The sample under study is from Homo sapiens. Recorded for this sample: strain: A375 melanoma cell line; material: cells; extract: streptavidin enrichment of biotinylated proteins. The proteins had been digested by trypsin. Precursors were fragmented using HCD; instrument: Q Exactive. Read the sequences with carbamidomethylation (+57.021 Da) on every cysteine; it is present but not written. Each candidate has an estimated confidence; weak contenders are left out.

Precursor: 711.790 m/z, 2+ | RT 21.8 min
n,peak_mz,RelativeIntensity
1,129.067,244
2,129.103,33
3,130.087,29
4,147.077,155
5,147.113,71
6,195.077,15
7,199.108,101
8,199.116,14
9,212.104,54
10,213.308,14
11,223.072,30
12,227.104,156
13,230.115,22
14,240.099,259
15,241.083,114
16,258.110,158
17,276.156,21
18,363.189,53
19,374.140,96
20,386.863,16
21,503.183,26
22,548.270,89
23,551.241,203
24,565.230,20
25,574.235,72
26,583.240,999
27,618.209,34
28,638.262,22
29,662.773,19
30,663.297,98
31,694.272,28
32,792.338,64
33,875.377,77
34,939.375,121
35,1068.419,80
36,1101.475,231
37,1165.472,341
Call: EQPEM(ox)EDANSEK, very strong, 99%
Modifications: oxidation on M5; Chemical formula: C55H87N15O27S; Share of listed intensity explained: 85%; Backbone bonds with an ion: 9 of 11; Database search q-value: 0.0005; Protein: Serine/threonine-protein kinase PRP4 homolog (PRP4K, Q13523); Residues: 11-22; Species: Homo sapiens; Precursor neutral mass: 1421.565 Da; Stretches of unproven order: E1-Q2, A8-N9
Fragment ions: y1-H2O (129.103), y1-NH3 (130.087), y1 (147.113), int(PE-CO) (199.108), int(PE) (227.104), a2 (230.115), b2-H2O (240.099), b2-NH3 (241.083), b2 (258.110), y2 (276.156), y3 (363.189), int(PEM(ox)) (374.140), int(PEM(ox)E) (503.183), y5 (548.270), y10-CH4SO^2 (551.241), y10-H2O^2 (574.235), y10^2 (583.240), int(PEM(ox)ED) (618.209), y11-H2O^2 (638.262), y6 (663.297), y7 (792.338), y8-CH4SO (875.377), y8 (939.375), y9 (1068.419), y10-CH4SO (1101.475), y10 (1165.472)